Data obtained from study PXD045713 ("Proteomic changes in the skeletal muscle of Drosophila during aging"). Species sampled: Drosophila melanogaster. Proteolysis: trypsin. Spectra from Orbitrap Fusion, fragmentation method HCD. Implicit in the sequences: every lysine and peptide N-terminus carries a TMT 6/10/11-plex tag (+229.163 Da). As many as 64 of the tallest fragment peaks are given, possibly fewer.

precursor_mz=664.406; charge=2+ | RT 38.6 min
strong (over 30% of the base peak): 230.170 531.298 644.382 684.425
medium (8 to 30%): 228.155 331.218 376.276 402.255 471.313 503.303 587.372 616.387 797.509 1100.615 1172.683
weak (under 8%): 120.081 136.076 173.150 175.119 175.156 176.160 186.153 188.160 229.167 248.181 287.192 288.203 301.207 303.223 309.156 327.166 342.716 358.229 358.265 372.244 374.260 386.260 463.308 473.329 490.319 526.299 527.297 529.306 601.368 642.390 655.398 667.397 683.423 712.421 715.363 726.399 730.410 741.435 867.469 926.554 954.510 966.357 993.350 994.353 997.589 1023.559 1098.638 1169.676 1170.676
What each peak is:
ion	m/z
y_1 +K	376.28
y_2 +N	490.32
y_3 +P	587.37
y_4 +P	684.43
y_4^2	342.72
y_5 +L	797.51
y_6 +E	926.55
y_7 +A	997.59
b_1 +T	331.22
b_2 +A	402.26
b_3 +E	531.30
b_4 +L	644.38
b_5 +P	741.44
y_1-18	358.27
y_4-17	667.40
a_1	303.22
a_2	374.26
a_3	503.30
a_4	616.39
precursor-18^2	655.40
internal PPN	309.16
whole tag	230.17
What it could be:
1) TAELPPNK	0.99
Formula: C54[13C]8H104N12[15N]2O17
Share of listed intensity explained: 66%
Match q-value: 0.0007
From protein: Acyltransferase (Dmel\CG1941, Q7JYK2)
Location: 100-107
Order not shown by the fragments: none